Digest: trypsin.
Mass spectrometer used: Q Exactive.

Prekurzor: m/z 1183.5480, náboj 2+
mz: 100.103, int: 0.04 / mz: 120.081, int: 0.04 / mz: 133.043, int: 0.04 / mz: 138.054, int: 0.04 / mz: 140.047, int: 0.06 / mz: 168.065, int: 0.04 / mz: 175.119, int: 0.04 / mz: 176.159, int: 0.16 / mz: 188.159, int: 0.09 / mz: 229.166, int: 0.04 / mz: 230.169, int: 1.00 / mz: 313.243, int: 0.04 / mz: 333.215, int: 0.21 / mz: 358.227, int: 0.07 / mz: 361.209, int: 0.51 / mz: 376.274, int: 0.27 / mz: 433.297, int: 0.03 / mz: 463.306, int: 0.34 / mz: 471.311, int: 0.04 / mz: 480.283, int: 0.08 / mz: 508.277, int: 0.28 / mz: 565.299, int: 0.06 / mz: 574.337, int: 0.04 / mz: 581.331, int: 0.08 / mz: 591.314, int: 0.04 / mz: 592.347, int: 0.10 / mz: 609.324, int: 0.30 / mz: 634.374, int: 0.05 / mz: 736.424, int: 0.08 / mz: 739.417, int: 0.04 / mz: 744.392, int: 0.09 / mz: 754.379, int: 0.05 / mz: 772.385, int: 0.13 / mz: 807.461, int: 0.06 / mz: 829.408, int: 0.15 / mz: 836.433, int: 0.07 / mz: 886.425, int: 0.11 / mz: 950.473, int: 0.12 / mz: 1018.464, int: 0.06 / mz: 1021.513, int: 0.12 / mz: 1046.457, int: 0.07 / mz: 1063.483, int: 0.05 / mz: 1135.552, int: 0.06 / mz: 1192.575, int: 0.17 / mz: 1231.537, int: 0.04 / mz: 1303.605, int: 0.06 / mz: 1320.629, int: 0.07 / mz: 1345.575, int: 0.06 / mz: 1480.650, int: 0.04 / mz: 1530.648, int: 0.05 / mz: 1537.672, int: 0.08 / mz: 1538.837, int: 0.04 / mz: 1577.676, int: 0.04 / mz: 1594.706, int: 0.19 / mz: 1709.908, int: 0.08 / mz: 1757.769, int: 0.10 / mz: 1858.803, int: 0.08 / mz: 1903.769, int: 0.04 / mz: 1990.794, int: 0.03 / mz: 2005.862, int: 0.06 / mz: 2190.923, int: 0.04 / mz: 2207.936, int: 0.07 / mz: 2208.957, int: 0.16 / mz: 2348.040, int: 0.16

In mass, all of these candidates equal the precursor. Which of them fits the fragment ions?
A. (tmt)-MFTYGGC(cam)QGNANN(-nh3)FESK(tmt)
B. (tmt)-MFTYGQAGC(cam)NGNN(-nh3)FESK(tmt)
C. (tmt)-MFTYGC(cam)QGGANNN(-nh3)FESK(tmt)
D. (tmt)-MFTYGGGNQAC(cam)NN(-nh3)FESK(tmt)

Answer: A ((tmt)-MFTYGGC(cam)QGNANN(-nh3)FESK(tmt)). For the b and y ions, the match counts are 28 for A, 19 for B, 22 for C and 21 for D.

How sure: 85%
Assignments: 120.081 imm(F), 133.043 imm(C(cam)), 230.169 intact tag, 333.215 a1, 361.209 b1, 376.274 y1, 463.306 y2, 480.283 a2, 508.277 b2, 574.337 y3-H2O, 581.331 a3, 591.314 b3-H2O, 592.347 y3, 609.324 b3, 739.417 y4, 744.392 a4, 754.379 b4-H2O, 772.385 b4, 829.408 b5, 836.433 y5, 886.425 b6, 950.473 y6, 1018.464 a7, 1021.513 y7, 1046.457 b7, 1135.552 y8, 1192.575 y9, 1231.537 b9, 1303.605 y10-NH3, 1320.629 y10, 1345.575 b10, 1480.650 y11, 1530.648 b12, 1537.672 y12, 1577.676 y13-NH3, 1594.706 y13, 1757.769 y14, 1858.803 y15, 1903.769 b15, 1990.794 b16, 2005.862 y16